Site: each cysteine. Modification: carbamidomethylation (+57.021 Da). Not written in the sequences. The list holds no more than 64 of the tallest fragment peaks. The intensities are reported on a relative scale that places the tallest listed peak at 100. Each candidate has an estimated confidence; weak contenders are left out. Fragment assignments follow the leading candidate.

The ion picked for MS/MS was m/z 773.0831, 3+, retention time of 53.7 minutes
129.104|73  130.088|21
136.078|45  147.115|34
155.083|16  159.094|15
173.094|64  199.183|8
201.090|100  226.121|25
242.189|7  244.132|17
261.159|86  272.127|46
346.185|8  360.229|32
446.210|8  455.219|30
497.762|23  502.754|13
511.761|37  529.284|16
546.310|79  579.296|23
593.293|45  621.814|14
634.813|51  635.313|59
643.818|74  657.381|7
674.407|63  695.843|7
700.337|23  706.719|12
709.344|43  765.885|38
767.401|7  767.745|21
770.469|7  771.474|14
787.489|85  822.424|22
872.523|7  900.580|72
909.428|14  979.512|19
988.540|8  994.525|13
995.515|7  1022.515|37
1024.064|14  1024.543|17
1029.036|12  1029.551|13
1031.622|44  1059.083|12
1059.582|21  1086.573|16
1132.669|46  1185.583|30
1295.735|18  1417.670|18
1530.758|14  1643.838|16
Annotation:
| m/z | ion |
|---|---|
| 129.104 | y1-H2O+ |
| 130.088 | y1-NH3+ |
| 136.078 | immonium Y |
| 147.115 | y1+ |
| 159.094 | immonium W |
| 173.094 | a2+ |
| 201.090 | b2+ |
| 242.189 | internal IK |
| 244.132 | a3+ |
| 261.159 | y2+ |
| 272.127 | b3+ |
| 346.185 | internal TML |
| 360.229 | y3+ |
| 446.210 | b9-H2O++ |
| 455.219 | b9++ |
| 502.754 | b10-H2O++ |
| 511.761 | b10++ |
| 529.284 | y4-NH3+ |
| 546.310 | y4+ |
| 593.293 | b11++ |
| 634.813 | b12-H2O++ |
| 635.313 | b12-H2O++ iso1 |
| 643.818 | b12++ |
| 657.381 | y5-NH3+ |
| 674.407 | y5+ |
| 700.337 | b13-H2O++ |
| 709.344 | b13++ |
| 765.885 | b14++ |
| 770.469 | y6-NH3+ |
| 787.489 | y6+ |
| 822.424 | b15++ |
| 900.580 | y7+ |
| 909.428 | b9+ |
| 979.512 | b17++ |
| 994.525 | a10+ |
| 1022.515 | b10+ |
| 1031.622 | y8+ |
| 1059.083 | y18++ |
| 1059.582 | y18++ iso1 |
| 1132.669 | y9+ |
| 1185.583 | b11+ |
| 1295.735 | y10+ |
| 1417.670 | b13+ |
| 1530.758 | b14+ |
| 1643.838 | b15+ |
First choice: AEAAGHRDTLYTMLIKWVNK
Conf.: 99%
Alternatives: nothing close
Modifications: none
Calculated mass: 2316.2049 Da
Precursor error: +9.7 ppm
Share of listed intensity explained: 86%
Backbone bonds with an ion: 13 of 19
Source protein: Tumor necrosis factor receptor superfamily member 10B (TNFRSF10B, O14763)
Residues: 373-392
Taxon: Homo sapiens

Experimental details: Organism of origin: Homo sapiens. Proteins were cut into peptides with trypsin. Fragmentation was carried out by HCD.